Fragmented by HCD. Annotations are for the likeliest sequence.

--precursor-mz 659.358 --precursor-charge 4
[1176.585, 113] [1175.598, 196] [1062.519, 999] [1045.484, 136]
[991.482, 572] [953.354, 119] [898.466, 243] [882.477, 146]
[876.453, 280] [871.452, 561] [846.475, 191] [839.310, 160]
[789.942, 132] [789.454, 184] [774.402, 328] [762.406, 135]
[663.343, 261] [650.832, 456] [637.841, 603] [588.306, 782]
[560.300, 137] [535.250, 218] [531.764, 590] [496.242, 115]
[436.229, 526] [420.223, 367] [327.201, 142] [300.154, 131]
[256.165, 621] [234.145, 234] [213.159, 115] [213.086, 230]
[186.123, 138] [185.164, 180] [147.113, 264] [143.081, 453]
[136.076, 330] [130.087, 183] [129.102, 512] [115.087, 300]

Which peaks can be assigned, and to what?
129.102 = y1-H2O, 130.087 = y1-NH3, 147.113 = y1, 185.164 = internal VI-CO, 213.159 = internal VI, 234.145 = y2, 300.154 = internal IAD, 420.223 = y3, 496.242 = y8^2, 531.764 = y9^2, 535.250 = y4, 588.306 = y10^2, 637.841 = y11^2, 663.343 = y5, 762.406 = y6, 876.453 = y7, 991.482 = y8, 1045.484 = y9-NH3, 1062.519 = y9, 1175.598 = y10

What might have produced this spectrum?
GITEKVVFEQTKVIADNVKDWSK
Conf.: 0.99

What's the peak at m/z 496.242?
The peak at m/z 496.242 is the ion y8^2, which here means the last 8 residues (DNVKDWSK), charge 2+.